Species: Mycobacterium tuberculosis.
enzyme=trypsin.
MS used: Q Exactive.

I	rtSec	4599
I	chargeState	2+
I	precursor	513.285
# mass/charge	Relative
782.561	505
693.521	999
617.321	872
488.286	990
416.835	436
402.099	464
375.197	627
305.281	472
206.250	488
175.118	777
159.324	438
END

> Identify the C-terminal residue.
Arginine [R].

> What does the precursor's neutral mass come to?
1024.555 Da, calculated as (m/z − 1.00728) × 2.

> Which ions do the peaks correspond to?
175.12 y1 | 375.20 y3 | 488.29 y4 | 617.32 y5

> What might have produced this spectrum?
(-17.03)-QALLELAER
Assignment confidence: 99%

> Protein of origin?
ATP synthase subunit b-delta (atpFH, P9WPV3), residues 277 to 285.

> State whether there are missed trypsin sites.
Zero missed sites.

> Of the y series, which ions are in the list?
y1, y3, y4 and y5.

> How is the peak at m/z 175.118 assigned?
Identity of m/z 175.118: y1 - the last residue (R), charge 1+.